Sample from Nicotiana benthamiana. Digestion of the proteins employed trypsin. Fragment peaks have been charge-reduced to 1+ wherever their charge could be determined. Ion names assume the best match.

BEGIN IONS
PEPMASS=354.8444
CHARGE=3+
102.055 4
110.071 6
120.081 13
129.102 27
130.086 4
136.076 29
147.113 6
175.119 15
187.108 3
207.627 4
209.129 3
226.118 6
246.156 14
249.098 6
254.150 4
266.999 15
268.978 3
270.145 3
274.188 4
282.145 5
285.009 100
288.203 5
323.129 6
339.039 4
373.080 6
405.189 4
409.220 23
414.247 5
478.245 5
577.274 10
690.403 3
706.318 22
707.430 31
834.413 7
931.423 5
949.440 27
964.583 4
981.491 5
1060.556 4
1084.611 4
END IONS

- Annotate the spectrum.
  102.06: Imm-E, 175.12: y1, 209.13: y3^2+, 288.20: y2, 577.27: y4, 706.32: y5, 834.41: y6, 931.42: y7-18, 949.44: y7

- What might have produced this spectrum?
  - LDKEC[Carbamidomethyl]ELR | 0.90

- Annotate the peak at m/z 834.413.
  m/z 834.413 is identified as y6, representing the last 6 residues (KECELR), charge 1+.